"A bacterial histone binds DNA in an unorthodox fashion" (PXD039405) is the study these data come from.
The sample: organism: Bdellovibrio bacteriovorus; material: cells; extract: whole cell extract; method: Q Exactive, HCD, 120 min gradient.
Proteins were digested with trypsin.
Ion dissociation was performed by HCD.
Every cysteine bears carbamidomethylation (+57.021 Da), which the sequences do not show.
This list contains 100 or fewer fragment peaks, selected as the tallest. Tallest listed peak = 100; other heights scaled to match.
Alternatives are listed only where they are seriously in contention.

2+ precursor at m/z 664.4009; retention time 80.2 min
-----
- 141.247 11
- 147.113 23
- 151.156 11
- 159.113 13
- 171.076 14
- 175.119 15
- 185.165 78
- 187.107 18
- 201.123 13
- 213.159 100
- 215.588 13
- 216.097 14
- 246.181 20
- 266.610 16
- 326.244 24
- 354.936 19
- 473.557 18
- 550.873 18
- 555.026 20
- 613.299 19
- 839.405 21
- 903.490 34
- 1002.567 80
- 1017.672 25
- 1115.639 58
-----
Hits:
1. VLIVDDSAVIRK (fairly confident)
Mods: none; Elemental formula: C59H106N16O18; Intensity explained: 57%; Organism: Bdellovibrio bacteriovorus; Neutral mass: 1326.787 Da; Order not shown by the fragments: V1-L2, D5-R11
Explained peaks: 147.113 is y(1); 185.165 is a(2); 213.159 is b(2); 326.244 is b(3); 903.490 is y(8); 1002.567 is y(9); 1115.639 is y(10)